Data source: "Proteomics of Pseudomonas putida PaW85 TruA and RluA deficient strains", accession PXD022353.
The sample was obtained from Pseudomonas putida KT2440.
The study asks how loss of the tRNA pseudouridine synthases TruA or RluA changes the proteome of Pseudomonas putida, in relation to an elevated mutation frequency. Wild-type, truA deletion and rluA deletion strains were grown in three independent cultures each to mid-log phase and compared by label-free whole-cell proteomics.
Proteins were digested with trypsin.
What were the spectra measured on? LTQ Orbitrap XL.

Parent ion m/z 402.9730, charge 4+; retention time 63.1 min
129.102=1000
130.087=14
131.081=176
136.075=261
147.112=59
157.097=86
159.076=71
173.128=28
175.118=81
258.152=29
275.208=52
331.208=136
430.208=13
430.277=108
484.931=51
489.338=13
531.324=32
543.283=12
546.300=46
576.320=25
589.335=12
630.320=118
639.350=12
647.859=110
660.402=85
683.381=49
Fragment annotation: a2 129.102, imm Y 136.075, int SA-28 131.081, y11^2 647.859, b2 157.097, y6 660.402, int SA 159.076, y1 147.112, y2 275.208, y13^3 484.931, y12^2 683.381, y1-17 130.087, y4 489.338, y11-17^2 639.350
Assignment: GVSADRISYGNTIKK (prob. 0.99)
Mods: none; Formula: C69H117N21O23; Calculated monoisotopic mass: 1607.8631 Da; Precursor mass error: -0.1 ppm; Matched intensity: 76%; Bonds covered: 7 of 14; Protein match: ornithine decarboxylase (speC, Q88PI6); Protein's organism: Pseudomonas putida; Precursor neutral mass: 1607.863 Da